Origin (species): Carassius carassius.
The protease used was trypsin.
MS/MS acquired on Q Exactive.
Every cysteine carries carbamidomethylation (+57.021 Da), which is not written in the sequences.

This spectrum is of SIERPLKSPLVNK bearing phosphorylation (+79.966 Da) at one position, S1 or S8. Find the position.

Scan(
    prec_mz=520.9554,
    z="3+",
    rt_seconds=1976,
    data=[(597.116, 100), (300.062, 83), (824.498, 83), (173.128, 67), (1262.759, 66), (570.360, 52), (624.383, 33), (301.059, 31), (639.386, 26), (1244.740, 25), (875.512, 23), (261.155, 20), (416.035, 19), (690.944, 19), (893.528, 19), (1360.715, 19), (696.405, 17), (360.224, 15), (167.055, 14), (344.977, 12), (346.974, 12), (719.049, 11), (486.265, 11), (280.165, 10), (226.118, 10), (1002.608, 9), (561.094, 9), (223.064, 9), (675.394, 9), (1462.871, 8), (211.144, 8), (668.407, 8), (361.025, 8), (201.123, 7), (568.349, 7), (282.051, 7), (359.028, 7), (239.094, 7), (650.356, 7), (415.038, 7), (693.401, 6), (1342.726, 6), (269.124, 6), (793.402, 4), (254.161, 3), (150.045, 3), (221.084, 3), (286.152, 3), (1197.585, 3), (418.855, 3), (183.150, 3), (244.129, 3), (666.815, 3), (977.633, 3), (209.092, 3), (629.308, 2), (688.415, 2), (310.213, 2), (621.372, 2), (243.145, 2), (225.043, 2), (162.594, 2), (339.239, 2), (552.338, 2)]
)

The site that agrees with b4 at 486.265, b6 at 696.405 and b7 at 824.498 is S8 and not S1. Position of the modification: S8. Written out: SIERPLKS(ph)PLVNK.

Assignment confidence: 99%
Identified fragments: 173.128 a2; 183.150 PL-CO internal; 201.123 b2; 211.144 PL internal; 243.145 y2-H2O; 244.129 y2-NH3; 254.161 RP internal; 261.155 y2; 286.152 ER internal; 310.213 PLV internal; 339.239 PLK internal; 360.224 y3; 486.265 b4; 570.360 y5; 639.386 y6-H3PO4; 668.407 a6; 696.405 b6; 824.498 b7; 1262.759 y11-H3PO4; 1342.726 y11-H2O